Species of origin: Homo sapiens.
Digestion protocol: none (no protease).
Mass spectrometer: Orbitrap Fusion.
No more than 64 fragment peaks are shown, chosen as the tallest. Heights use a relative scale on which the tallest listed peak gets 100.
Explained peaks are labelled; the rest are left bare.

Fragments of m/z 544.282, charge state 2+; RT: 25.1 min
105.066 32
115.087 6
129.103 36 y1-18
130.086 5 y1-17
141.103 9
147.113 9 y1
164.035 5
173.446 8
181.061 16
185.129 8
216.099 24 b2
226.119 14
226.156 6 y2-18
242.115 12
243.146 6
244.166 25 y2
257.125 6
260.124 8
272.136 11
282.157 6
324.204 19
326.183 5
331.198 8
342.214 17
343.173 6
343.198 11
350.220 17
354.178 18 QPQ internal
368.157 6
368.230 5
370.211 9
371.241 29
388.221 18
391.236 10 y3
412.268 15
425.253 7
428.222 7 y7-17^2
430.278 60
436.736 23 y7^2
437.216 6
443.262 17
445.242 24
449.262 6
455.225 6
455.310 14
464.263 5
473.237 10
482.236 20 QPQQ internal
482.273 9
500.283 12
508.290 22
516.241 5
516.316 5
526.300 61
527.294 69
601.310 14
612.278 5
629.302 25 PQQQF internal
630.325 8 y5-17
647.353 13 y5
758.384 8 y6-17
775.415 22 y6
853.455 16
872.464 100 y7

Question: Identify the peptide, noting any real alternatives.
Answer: SQPQQQFPK
How sure: 99%

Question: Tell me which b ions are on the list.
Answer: b2.

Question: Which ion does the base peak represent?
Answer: For m/z 872.464, the assignment is y7: the last 7 residues (PQQQFPK), charge 1+.

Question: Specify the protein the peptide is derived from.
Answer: Zinc finger protein 185 (ZNF185, O15231), residues 99 to 107.